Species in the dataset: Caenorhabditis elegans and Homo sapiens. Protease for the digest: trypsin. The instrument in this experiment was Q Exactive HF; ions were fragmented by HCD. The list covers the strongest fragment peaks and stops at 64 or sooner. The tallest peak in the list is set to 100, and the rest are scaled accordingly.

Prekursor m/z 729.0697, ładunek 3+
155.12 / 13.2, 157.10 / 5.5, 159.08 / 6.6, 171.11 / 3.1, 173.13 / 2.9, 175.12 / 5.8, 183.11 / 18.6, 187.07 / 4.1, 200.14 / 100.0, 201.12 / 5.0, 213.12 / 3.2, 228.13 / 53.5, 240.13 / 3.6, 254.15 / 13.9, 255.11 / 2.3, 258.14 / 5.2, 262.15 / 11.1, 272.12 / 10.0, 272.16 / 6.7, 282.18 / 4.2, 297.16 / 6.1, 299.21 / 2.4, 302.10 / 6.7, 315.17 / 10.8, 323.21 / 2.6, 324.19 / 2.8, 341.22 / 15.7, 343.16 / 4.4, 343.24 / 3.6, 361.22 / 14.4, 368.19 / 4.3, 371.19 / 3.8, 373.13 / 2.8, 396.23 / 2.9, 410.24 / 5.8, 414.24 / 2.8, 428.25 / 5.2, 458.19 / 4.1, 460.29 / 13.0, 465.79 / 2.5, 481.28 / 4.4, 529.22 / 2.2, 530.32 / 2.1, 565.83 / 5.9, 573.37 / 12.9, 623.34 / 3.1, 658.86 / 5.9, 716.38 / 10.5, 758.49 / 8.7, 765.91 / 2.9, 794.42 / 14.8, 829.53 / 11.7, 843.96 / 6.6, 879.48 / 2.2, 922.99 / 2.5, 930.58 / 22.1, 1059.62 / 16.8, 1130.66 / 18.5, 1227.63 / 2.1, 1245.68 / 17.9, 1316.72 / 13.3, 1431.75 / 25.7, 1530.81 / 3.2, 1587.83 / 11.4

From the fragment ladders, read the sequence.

Neutral precursor mass: 2184.187 Da, from m/z 729.0697 at charge 3+.

y-ion series, C-terminus onward, starting at 19.018 (water plus a proton):
y1 175.12: +156.10 = R
y2 262.15: +87.03 = S
y3 361.22: +99.07 = V
y4 460.29: +99.07 = V
y5 573.37: +113.08 = L/I
y6 758.49: +185.12 = K(+57.02)
y7 829.53: +71.04 = A
y8 930.58: +101.05 = T
y9 1059.62: +129.04 = E
y10 1130.66: +71.04 = A
y11 1245.68: +115.02 = D
y12 1316.72: +71.04 = A
y13 1431.75: +115.03 = D
y14 1530.81: +99.06 = V
y15 1587.83: +57.02 = G
Remainder from the last y ion to MH+: 597.36 = a gap, not read here

b ions: N-terminus first, starting mass one proton (1.007):
b2 228.13: +227.12 = perhaps A + R, or L/I + N, or Q + V (order unknown)
b3 341.22: +113.09 = L/I
b4 428.25: +87.03 = S

From b 428.25, y 1587.83 and the neutral mass: 170.12 = perhaps A + V, or G + L/I (order unknown)

Combined: {227.12}LS{170.12}GVDADAETAK(cam)LVVSR. These steps give only the mass of each gap. Mass does not tell L from I, so L stands for either.

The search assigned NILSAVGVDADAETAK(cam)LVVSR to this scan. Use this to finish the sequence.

NI weighs 227.127, for the gap of 227.12.
AV weighs 170.106, for the gap of 170.12.
Its calculated mass is 2184.175 Da, and the precursor gives 2184.187.

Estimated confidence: 90%
Annotated peaks: int(VG) at 157.10, int(SA) at 159.08, int(AV) at 171.11, int(LS-CO) at 173.13, y1+ at 175.12, int(LS-H2O) at 183.11, int(DA) at 187.07, a2+ at 200.14, int(LS) at 201.12, b2+ at 228.13, int(SAV-H2O) at 240.13, int(LSA-H2O) at 254.15, int(SAV) at 258.14, y2+ at 262.15, int(GVD) at 272.12, int(LSA) at 272.16, int(K(cam)L) at 299.21, int(DAD) at 302.10, int(SAVG) at 315.17, b3-H2O+ at 323.21, b3-NH3+ at 324.19, b3+ at 341.22, int(GVDA) at 343.16, y3+ at 361.22, int(DADA) at 373.13, b4-H2O+ at 410.24, b4+ at 428.25, y4+ at 460.29, y8++ at 465.79, b5-H2O+ at 481.28, y9++ at 530.32, y10++ at 565.83, y5+ at 573.37, y11++ at 623.34, y12++ at 658.86, y13++ at 716.38, y6+ at 758.49, y14++ at 765.91, y15++ at 794.42, y7+ at 829.53, y16++ at 843.96, y17++ at 879.48, y18++ at 922.99, y8+ at 930.58, y9+ at 1059.62, y10+ at 1130.66, y11+ at 1245.68, y12+ at 1316.72, y13+ at 1431.75, y14+ at 1530.81, y15+ at 1587.83